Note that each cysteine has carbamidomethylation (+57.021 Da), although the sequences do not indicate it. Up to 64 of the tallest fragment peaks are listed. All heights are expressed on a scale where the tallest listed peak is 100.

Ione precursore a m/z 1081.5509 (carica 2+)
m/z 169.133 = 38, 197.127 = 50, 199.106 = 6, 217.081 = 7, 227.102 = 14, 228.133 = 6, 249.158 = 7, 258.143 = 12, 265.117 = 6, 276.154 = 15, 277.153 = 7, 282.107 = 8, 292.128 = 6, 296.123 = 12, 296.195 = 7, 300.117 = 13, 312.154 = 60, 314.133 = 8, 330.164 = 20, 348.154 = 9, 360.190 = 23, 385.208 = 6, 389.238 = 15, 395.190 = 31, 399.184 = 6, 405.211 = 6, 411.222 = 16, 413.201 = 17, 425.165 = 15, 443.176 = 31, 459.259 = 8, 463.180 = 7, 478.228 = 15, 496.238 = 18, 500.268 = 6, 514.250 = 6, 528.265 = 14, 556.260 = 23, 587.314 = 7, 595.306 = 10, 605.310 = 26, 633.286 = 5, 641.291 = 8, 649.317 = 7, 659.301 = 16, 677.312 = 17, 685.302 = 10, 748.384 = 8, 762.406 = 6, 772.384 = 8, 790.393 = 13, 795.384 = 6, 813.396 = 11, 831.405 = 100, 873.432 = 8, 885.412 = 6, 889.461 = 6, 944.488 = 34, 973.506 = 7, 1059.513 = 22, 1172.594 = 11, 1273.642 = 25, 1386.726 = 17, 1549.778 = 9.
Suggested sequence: VPVDTTYLTIDLPESEIEK, 99%
Matched intensity: 70%
Order not shown by the fragments: V1-P2, P13-E14, S15-E16, E18-K19
Peaks accounted for:
169.133: a2
197.127: b2
199.106: internal PE-CO
217.081: internal DT
227.102: internal PE
249.158: internal YL-CO
258.143: y2-H2O
265.117: internal TY
276.154: y2
277.153: internal YL
296.123: internal PES-H2O
296.195: b3
312.154: internal PVD
314.133: internal PES
330.164: internal TID
389.238: y3
411.222: b4
413.201: internal PVDT
443.176: internal PESE
500.268: y4-H2O
514.250: internal PVDTT
556.260: internal PESEI
595.306: b6-H2O
605.310: y5
677.312: internal PVDTTY
685.302: internal PESEIE
813.396: y7-H2O
831.405: y7
889.461: b8
944.488: y8
1059.513: y9
1172.594: y10
1273.642: y11
1386.726: y12
1549.778: y13

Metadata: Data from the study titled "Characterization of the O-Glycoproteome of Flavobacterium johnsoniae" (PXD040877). Taxon: Flavobacterium johnsoniae UW101. Proteins were proteolysed with trypsin. The mass spectrometer was Orbitrap Fusion Lumos.